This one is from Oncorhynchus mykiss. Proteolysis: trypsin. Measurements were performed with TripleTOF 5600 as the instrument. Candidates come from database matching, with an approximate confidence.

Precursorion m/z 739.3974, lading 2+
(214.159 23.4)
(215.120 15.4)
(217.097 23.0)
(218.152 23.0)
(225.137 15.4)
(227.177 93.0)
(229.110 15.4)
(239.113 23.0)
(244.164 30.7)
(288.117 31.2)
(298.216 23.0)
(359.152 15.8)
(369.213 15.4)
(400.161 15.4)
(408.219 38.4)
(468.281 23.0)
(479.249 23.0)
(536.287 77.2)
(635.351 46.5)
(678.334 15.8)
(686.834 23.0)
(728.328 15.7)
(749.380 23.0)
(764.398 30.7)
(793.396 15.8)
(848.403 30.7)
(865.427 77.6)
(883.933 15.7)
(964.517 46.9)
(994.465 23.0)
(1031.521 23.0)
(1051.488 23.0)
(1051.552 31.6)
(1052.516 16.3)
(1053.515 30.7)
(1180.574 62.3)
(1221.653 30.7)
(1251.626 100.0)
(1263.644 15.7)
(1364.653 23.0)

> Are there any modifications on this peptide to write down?
No modification to report.

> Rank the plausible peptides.
  LLAESVTEVGAFNK	confident, 99%

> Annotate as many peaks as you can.
408.219,y3
536.287,y5
635.351,y6
764.398,y7
865.427,y8
964.517,y9
1051.552,y10
1180.574,y11
1251.626,y12
227.177,b2
298.216,b3
848.403,y8-NH3